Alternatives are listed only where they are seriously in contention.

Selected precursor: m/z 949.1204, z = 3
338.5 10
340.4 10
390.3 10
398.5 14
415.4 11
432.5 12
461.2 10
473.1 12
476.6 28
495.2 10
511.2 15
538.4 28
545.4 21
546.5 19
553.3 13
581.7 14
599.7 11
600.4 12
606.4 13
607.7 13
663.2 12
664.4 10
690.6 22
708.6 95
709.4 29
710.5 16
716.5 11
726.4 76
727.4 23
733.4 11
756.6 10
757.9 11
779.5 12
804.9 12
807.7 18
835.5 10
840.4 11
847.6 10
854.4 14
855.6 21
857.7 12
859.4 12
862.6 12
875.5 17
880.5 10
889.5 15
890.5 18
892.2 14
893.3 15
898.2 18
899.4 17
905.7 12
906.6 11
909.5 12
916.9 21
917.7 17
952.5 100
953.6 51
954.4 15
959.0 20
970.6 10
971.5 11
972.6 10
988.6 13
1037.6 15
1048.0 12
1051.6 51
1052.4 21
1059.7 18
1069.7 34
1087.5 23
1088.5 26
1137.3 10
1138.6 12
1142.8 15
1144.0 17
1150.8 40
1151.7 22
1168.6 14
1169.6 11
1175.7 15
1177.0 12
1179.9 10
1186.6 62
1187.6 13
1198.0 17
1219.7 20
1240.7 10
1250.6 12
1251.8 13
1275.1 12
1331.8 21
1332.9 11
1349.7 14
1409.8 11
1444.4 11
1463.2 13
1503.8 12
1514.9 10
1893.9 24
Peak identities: y5 at 726.4, y7 +PE at 952.5, y8 +V at 1051.6, y12^2 at 757.9, y18^2 at 1069.7, b4 at 398.5, b5 +F at 545.4, b6 +Y at 708.6, b12 at 1331.8, b16^2 at 898.2, y9 or y19^2 at 1150.8, y16-H2O or b17 at 1893.9, b6 isotope at 709.4, y5 isotope at 727.4, y7 isotope at 953.6, y8 isotope at 1052.4, b12 isotope at 1332.9
Proposed peptides:
1) GLKVFYPELGNLGC(cam)M(ox)VVPEC(cam)NNYR, very strong, 99%
Modified residues: carbamidomethylation on C14, oxidation on M15 and carbamidomethylation on C20
Molecular formula: C125H193N33O37S3
Mass error: -0.1 ppm
Order taken from the database: G1-V4, P7-L12, G13-V16, P18-E19, C20-R24

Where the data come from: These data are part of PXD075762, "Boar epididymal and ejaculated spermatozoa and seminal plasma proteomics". The material is from Sus scrofa domesticus. Sample conditions: strain: Pietrain; material: epididymal spermatozoa; health: mature fertile; fraction: gel band 14; extract: SDS extraction, SDS-PAGE in-gel tryptic digest. Digestion was done with trypsin. The instrument in this experiment was LTQ Orbitrap Velos; ions were fragmented by CID. Fragment tolerance: 0.5 m/z.